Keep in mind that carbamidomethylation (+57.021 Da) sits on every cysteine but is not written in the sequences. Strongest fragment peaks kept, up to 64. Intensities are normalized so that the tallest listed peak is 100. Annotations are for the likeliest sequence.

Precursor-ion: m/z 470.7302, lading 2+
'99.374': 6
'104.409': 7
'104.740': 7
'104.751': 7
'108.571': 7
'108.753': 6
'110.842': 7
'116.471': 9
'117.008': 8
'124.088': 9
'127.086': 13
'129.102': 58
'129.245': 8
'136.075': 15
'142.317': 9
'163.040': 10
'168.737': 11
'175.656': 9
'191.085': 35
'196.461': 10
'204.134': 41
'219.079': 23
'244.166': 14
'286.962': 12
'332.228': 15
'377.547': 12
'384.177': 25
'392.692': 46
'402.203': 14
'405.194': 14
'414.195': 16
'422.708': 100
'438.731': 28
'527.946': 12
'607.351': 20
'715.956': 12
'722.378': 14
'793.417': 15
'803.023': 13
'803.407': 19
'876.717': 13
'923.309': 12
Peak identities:
y1-18 129.102
a2 191.085
y2 204.134
b2 219.079
y3 332.228
prec-64^2+ 438.731
y5 607.351
y6 722.378
y7 793.417
Call: M(+15.99)ADQFKGK, confident, 99%
Error: -2.7 ppm | Intensity explained: 34% | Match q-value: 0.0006 | Protein match: Cytochrome c assembly protein (Fjoh_2951, A5FFP0) | Observed mass: 939.446 Da

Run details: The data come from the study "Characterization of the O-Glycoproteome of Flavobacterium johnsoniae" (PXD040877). This sample is of Flavobacterium johnsoniae UW101 origin. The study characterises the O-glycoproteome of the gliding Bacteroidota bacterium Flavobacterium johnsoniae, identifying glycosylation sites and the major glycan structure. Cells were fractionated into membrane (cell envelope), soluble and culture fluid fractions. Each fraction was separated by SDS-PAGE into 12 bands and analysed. Recorded for this sample: strain: UW101; extract: SDS-PAGE gel bands, trypsin digest. The digesting enzyme was trypsin. Run on Orbitrap Fusion Lumos.